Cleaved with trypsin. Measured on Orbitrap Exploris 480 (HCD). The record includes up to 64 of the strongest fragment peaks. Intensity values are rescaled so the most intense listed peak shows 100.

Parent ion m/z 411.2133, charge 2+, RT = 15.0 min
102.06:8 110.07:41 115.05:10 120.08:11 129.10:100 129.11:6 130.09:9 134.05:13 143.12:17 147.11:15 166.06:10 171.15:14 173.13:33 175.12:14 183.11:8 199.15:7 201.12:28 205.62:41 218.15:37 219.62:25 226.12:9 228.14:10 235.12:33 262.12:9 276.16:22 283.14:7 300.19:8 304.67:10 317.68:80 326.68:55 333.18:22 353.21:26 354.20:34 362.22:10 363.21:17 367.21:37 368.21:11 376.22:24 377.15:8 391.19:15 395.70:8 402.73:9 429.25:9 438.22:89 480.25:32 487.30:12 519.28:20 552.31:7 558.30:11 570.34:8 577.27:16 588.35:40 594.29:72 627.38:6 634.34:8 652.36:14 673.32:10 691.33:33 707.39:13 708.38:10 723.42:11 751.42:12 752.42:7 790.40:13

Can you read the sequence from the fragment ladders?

The 2+ precursor ion, m/z 411.2133, has neutral mass 820.412 Da.

Stepping through the y ions from the C-terminus, beginning from water plus a proton (19.018):
y1 147.11: +128.09 = K
y2 218.15: +71.04 = A
y3 333.18: +115.03 = D
y4 480.25: +147.07 = F
y5 594.29: +114.04 = N
End of the y ladder to MH+: 227.13 = maybe A + R, or L/I + N, or Q + V; order not shown

Take a proton (1.007) as the start and read the b series from the N-terminus:
b? 115.05: +114.04 = a gap consistent with N, or G + G
b? 228.14: +113.09 = L/I

Combined: [114.04]LNFDAK. These steps give only the mass of each gap. Mass does not tell L from I, so L stands for either.

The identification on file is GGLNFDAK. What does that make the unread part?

114.04 = GG (calculated 114.043)
Peptide mass: 820.408 Da (calculated).

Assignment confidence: confident
Peak labels:
129.10,y(1)-H2O
594.29,y(5)
218.15,y(2)
480.25,y(4)
201.12,y(2)-NH3
333.18,y(3)
577.27,y(5)-NH3
147.11,y(1)
120.08,immonium F
115.05,b(2)
228.14,b(3)
130.09,y(1)-NH3
Probable co-eluting peptide: RGSHITVVVGDKKED (4+), giving y(1) 134.05, y(3) 391.19, b(4) 438.22, y(4) 519.28, b(6) 652.36, y(6) 691.33, b(7) 751.42, y(7) 790.40